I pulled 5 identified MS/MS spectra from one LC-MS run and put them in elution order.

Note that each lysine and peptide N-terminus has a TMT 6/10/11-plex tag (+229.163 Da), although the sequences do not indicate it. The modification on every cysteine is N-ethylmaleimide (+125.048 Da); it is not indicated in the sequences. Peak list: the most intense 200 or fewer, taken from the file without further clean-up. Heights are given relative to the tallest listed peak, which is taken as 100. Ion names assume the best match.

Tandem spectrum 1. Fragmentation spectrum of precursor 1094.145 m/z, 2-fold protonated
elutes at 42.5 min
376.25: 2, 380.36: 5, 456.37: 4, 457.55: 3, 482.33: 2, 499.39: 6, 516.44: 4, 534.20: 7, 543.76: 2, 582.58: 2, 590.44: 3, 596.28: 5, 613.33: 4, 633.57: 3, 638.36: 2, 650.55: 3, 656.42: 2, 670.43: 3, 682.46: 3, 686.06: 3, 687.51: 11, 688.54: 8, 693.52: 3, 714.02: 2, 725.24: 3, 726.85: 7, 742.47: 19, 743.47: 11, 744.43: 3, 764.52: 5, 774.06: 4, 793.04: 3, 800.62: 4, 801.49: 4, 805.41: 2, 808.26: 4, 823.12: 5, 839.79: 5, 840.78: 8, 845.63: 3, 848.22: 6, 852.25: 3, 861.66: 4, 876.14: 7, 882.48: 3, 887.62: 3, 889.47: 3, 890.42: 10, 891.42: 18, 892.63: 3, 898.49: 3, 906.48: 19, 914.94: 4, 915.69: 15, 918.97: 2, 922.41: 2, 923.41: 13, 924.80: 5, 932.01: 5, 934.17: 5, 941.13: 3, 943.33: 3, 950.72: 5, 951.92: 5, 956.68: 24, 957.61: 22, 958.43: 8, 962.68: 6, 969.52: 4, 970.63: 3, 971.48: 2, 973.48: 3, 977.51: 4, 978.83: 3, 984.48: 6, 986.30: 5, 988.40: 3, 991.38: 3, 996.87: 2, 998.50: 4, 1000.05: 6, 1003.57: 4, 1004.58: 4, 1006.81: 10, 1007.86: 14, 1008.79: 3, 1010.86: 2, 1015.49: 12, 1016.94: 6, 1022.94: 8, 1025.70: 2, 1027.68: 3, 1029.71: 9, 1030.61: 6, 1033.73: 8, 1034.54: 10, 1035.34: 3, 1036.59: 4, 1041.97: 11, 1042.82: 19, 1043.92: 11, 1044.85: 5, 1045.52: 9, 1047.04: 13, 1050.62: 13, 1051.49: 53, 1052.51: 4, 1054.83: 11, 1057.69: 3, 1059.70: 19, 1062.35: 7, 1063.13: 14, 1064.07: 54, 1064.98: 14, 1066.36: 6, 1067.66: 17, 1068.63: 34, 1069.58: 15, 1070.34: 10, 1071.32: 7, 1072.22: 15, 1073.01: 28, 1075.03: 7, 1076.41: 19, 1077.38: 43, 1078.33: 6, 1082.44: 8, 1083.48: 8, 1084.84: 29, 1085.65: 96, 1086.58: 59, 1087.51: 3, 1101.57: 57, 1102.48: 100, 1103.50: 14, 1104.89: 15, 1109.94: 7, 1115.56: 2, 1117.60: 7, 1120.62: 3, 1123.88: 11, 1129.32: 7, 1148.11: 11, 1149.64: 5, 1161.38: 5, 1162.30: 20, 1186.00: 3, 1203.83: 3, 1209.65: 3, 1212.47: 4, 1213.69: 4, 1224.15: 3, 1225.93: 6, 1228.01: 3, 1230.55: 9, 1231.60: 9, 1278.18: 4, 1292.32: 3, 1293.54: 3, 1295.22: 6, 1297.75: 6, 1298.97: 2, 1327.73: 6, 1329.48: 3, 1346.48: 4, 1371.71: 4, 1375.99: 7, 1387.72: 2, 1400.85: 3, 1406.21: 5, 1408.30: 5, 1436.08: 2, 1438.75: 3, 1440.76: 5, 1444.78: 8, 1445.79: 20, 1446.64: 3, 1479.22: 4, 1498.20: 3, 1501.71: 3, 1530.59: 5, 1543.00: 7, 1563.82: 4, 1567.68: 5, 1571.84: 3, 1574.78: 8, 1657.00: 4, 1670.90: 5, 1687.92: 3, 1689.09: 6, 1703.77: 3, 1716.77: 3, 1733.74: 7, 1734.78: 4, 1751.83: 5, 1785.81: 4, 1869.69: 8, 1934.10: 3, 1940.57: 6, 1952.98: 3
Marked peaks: y1 +K 376.25 | y3 +TL 590.44 | y4 +P 687.51 | y5 +I 800.62 | y6 +R 956.68 | y7 +E 1085.65 | y9 +PD 1297.75 | y10 +F 1444.78 | y12 +NE 1687.92 | b2 +LR 499.39 | b3 +N 613.33 | b4 +E 742.47 | b5 +F 889.47 | b7 +PD 1101.57 | b8 +E 1230.55 | y7-H2O 1067.66 | y7-NH3 1068.63 | b2-NH3 482.33 | b3-NH3 596.28 | b6-NH3 969.52 | b7-H2O 1083.48 | b8-NH3 1213.69 | prec-H2O²⁺ 1084.84 | b4 13C 743.47 | b6-NH3 13C 970.63 | y7-NH3 13C 1069.58 | y7 13C 1086.58
Peptide call: LRNEFPDERIPTLK as its M+1 isotope [high]
Mods: only the fixed ones
Monoisotopic mass: 2185.2625 Da
Explained intensity: 26%
Species: Mus musculus
Measured neutral mass: 2186.275 Da (M+1 peak)

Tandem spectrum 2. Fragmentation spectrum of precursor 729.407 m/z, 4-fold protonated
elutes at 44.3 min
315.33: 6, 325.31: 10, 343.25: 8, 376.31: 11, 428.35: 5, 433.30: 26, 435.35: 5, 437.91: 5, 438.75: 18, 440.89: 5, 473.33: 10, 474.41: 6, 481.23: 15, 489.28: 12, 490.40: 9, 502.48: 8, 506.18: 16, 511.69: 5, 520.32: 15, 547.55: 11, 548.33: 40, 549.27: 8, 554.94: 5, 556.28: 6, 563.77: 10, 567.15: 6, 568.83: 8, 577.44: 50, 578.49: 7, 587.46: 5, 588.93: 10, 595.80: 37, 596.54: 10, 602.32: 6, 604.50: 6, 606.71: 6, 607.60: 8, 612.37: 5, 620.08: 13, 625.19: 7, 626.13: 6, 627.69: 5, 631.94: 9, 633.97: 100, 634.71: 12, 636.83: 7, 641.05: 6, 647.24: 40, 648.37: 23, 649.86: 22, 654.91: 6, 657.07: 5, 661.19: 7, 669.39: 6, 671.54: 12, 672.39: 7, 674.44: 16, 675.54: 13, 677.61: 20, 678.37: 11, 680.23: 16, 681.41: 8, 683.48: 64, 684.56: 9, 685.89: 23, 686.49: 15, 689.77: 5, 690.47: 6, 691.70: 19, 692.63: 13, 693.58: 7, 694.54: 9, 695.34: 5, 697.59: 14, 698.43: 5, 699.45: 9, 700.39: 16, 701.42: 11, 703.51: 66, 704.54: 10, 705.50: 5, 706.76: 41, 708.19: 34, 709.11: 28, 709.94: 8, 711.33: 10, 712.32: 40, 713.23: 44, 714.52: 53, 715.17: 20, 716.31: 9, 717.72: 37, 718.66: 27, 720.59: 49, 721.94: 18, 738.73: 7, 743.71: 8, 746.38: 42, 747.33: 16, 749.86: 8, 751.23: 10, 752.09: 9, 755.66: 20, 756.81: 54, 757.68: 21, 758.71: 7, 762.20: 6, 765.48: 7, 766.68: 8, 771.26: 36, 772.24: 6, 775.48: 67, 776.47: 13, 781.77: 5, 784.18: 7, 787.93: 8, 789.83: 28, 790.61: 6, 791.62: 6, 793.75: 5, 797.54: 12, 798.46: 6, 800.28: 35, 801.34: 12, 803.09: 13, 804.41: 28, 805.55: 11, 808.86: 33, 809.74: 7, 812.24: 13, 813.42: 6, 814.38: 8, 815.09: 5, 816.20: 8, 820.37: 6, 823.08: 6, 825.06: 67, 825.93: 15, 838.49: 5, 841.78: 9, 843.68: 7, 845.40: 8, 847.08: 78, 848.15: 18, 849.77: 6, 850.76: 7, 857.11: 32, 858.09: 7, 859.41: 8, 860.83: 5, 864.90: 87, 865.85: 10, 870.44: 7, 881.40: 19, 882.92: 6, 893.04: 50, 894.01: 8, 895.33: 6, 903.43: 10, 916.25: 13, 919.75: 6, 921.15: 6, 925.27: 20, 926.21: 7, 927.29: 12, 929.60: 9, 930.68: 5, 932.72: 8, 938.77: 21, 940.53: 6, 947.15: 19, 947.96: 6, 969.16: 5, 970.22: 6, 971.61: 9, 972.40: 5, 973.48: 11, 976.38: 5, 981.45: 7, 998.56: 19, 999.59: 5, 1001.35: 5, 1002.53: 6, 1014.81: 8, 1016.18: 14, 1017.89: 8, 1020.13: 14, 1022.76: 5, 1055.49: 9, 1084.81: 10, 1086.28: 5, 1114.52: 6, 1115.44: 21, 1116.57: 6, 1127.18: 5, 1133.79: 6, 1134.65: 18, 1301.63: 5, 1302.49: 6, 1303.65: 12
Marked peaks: y1 +K 376.31 | y2 +G 433.30 | y3 +N[+0.9840] 548.33 | y4 +V 647.24 | y5 +V 746.38 | y6 +I 859.41 | y7 +N 973.48 | y11²⁺ 703.51 | y13²⁺ +SG 775.48 | y14²⁺ +V 825.06 | y15²⁺ +I 881.40 | y16²⁺ +N 938.77 | b2 +NH 481.23 | b4²⁺ +PA 325.31 | b6²⁺ +LN 438.75 | b7²⁺ +Y 520.32 | b8²⁺ +N 577.44 | b9²⁺ +I 633.97 | b10²⁺ +V 683.48 | b12²⁺ +SG 755.66 | b16²⁺ 971.61 | b19²⁺ +NIV 1134.65 | b19³⁺ 756.81 | b22³⁺ +VN[+0.9840]G 847.08 | y3 13C 549.27 | y5 13C 747.33
Peptide call: NHPALNYNIVSGPPTHNIVVN[+0.9840]GK [high]
Mods: deamidation on N21
Monoisotopic mass: 2913.5867 Da
Explained intensity: 30%
Species: Mus musculus
Measured neutral mass: 2913.599 Da

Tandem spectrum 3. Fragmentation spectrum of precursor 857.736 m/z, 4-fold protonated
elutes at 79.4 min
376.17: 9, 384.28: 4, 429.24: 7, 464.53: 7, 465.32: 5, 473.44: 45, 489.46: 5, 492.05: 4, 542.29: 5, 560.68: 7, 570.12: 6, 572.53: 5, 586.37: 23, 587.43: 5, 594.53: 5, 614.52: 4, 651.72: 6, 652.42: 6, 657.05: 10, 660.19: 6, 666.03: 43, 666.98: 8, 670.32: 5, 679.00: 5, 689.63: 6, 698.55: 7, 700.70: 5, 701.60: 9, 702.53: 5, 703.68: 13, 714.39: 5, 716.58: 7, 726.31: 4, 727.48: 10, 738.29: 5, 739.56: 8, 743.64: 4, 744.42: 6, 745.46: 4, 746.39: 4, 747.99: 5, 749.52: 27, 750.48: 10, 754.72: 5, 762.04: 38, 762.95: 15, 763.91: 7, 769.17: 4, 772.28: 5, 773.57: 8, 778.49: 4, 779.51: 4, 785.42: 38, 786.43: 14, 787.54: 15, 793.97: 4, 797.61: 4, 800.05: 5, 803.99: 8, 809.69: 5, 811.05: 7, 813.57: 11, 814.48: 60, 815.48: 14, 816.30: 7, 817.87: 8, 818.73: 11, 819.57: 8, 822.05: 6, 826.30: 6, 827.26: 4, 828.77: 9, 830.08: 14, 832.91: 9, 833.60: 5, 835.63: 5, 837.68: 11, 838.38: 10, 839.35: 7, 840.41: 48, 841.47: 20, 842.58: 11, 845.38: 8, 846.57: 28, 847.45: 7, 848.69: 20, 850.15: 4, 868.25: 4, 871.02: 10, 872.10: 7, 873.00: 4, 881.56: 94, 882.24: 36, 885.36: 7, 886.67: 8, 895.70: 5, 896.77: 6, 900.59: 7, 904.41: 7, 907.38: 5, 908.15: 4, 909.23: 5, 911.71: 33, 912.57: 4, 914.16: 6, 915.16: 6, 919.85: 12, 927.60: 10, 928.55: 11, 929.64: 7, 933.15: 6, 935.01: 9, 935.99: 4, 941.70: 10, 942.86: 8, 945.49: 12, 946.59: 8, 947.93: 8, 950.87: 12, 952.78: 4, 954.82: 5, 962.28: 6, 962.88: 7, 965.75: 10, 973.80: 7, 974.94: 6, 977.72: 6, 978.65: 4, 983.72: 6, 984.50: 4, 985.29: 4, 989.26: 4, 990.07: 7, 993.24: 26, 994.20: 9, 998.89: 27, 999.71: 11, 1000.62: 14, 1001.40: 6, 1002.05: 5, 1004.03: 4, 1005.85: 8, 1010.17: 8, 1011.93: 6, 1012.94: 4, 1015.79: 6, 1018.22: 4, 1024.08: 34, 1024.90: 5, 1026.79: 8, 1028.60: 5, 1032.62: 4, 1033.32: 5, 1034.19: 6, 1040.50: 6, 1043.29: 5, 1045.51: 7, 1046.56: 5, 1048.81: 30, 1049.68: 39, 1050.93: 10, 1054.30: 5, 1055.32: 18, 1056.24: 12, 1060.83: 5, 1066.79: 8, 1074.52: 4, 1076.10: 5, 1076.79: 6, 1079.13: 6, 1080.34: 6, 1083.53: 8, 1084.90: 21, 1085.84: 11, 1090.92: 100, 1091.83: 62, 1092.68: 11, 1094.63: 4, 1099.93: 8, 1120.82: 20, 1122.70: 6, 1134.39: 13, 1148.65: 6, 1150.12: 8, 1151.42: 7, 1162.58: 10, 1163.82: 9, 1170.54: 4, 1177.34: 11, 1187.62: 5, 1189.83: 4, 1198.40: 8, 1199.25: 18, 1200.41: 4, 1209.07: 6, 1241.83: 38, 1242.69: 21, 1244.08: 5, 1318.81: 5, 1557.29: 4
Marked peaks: y1 +K 376.17 | y5 848.69 | y6 +P 945.49 | y6²⁺ 473.44 | y7 +E 1074.52 | y8 +I 1187.62 | y9 +M 1318.81 | y12²⁺ +LNI 830.08 | y15²⁺ +PCL 1048.81 | y18³⁺ +TSK 881.56 | y22³⁺ 1024.08 | b2 +QA 429.24 | b3 +L 542.29 | b4 +Q 670.32 | b5 +D 785.42 | b8²⁺ +TSK 666.03 | b10²⁺ +PC 828.77 | b12²⁺ +LL 941.70 | b13²⁺ +N 998.89 | b14²⁺ +I 1055.32 | b15²⁺ +M 1120.82 | b16²⁺ +I 1177.34 | b17²⁺ +E 1241.83 | y6-H2O 927.60 | y6-NH3 928.55 | y13²⁺ or b6 886.67 | y14²⁺ or y21³⁺ 1000.62 | b5 13C 786.43 | y6-NH3 13C 929.64 | y6 13C 946.59
Peptide call: QALQDTSKPCLLNIMIEPQSTRK as its M+1 isotope [high]
Mods: only the fixed ones
Monoisotopic mass: 3425.8983 Da
Explained intensity: 26%
Species: Mus musculus
Measured neutral mass: 3426.915 Da (M+1 peak)

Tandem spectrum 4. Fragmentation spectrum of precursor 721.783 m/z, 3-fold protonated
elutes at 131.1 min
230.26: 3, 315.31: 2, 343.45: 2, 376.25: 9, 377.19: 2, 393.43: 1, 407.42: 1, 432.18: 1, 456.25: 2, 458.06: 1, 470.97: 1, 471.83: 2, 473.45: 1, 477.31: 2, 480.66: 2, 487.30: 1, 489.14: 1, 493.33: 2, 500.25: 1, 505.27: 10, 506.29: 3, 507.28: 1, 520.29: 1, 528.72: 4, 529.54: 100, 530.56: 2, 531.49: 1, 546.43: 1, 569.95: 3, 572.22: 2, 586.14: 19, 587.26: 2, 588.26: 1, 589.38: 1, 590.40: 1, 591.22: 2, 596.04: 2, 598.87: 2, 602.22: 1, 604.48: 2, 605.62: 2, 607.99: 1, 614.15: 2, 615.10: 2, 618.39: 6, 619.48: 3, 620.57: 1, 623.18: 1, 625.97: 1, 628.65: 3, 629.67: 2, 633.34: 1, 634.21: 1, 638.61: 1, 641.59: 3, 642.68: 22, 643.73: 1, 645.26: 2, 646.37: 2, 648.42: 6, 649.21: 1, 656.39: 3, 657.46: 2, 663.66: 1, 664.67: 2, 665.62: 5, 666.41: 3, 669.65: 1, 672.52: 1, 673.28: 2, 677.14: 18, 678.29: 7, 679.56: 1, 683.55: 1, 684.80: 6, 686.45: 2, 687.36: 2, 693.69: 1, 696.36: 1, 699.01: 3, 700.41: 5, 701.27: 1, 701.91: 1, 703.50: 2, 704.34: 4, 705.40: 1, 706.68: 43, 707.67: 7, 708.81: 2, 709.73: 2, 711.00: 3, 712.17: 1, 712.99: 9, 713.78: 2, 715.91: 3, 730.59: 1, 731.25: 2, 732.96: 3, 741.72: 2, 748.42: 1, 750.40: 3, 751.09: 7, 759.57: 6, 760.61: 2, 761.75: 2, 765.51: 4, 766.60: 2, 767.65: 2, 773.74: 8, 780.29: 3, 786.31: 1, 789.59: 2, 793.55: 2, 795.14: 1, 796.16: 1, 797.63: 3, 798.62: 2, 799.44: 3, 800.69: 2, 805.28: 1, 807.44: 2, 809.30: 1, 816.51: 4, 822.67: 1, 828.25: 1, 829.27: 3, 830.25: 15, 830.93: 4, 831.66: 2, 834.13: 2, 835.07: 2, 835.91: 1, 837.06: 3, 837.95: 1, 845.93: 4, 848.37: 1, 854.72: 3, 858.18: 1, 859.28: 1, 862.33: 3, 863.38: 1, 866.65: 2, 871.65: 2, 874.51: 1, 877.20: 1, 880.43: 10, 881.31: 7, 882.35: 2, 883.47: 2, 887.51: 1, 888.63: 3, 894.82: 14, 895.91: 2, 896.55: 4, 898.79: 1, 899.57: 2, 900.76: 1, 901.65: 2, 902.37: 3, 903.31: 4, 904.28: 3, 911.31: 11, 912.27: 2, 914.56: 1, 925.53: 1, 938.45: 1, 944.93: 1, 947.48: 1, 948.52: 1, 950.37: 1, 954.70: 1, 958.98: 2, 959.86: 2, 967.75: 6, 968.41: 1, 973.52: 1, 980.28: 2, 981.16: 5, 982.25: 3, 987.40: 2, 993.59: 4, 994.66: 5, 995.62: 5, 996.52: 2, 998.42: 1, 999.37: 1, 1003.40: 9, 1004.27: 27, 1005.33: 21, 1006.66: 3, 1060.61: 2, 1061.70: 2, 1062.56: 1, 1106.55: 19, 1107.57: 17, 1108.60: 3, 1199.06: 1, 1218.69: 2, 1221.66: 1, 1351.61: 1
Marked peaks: y1 +K 376.25 | y2 +E 505.27 | y3 +L 618.39 | y4 +F 765.51 | y5 +S[+27.9949] 880.43 | y6 +L 993.59 | y7 +I 1106.55 | y11²⁺ 911.31 | b5²⁺ 529.54 | b6²⁺ +I 586.14 | b7²⁺ +L 642.68 | b10²⁺ +S[+27.9949]FL 830.25 | b11²⁺ +E 894.82 | a1 315.31 | y1 13C 377.19 | y2 13C 506.29 | y4 13C 766.60 | y5 13C 881.31 | y7 13C 1107.57
Peptide call: ILKEDILS[+27.9949]FLEK [fairly high]
Mods: formylation on S8
Monoisotopic mass: 2162.3171 Da
Explained intensity: 35%
Species: Mus musculus
Measured neutral mass: 2162.327 Da

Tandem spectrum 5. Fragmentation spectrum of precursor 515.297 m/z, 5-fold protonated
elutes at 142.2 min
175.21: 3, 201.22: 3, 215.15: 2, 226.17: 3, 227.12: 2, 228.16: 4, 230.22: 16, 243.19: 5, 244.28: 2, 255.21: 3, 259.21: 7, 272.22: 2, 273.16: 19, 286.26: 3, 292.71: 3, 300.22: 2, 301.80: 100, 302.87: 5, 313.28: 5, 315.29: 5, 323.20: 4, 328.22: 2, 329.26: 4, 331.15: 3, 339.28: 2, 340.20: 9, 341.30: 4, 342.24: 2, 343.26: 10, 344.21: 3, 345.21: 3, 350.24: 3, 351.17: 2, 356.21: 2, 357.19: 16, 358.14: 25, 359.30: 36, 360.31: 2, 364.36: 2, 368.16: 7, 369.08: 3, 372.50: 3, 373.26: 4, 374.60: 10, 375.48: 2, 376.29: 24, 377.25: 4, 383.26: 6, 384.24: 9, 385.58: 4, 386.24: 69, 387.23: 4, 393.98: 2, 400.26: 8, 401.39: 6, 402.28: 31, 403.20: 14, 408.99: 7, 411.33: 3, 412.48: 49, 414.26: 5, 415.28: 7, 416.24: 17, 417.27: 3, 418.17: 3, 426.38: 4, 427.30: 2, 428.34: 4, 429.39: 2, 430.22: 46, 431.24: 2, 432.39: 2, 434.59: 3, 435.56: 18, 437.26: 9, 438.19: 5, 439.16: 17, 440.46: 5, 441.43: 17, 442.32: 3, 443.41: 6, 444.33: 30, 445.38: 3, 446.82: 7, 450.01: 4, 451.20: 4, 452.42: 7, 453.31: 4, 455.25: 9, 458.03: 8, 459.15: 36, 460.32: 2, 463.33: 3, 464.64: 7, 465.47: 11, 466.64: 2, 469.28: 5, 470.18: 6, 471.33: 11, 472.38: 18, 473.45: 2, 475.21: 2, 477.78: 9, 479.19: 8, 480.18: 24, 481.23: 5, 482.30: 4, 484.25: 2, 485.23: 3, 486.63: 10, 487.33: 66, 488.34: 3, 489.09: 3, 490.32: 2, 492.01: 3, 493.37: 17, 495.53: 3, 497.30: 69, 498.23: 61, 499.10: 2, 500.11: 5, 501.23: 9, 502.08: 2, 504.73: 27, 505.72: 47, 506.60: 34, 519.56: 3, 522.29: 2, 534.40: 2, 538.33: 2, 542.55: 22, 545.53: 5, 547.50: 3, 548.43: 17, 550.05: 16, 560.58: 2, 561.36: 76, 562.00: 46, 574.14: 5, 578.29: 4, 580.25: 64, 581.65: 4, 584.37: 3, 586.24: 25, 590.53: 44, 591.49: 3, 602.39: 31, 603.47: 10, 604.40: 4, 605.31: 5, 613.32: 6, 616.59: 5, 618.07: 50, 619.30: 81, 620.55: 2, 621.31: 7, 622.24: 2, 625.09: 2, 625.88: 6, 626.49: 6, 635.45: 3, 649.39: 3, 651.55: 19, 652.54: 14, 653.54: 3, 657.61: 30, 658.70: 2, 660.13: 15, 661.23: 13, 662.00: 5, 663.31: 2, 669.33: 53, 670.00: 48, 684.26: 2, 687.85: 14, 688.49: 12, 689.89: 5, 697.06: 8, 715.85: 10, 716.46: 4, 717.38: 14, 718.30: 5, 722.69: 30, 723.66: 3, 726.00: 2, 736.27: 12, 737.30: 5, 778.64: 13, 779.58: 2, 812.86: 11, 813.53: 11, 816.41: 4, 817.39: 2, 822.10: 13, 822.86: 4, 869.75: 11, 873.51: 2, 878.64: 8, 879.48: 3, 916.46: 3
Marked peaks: y1 +K 376.29 | y3 +PE 602.39 | y3²⁺ 301.80 | y4 +D 717.38 | y6²⁺ +LV 465.47 | y8²⁺ +YS 590.53 | y10²⁺ +SA 669.33 | b1 +D 345.21 | b8²⁺ 561.36 | b9²⁺ +I 618.07 | b11²⁺ +SA 697.06 | b12²⁺ +Y 778.64 | b13²⁺ +S 822.10 | a2 430.22 | y1 13C 377.25 | y3 13C 603.47 | y4 13C 718.30
Peptide call: DIHTLAQLISAYSLVDPEK as its M+1 isotope [high]
Mods: only the fixed ones
Monoisotopic mass: 2570.4361 Da
Explained intensity: 21%
Species: Mus musculus
Measured neutral mass: 2571.449 Da (M+1 peak)

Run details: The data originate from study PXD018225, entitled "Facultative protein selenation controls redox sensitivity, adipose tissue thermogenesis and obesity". Material from Mus musculus was analysed. The peptides come from proteins digested with trypsin. Peptides were fragmented with CID and the spectra were recorded on LTQ Orbitrap Velos. Fragment m/z values are accurate only to about 0.5.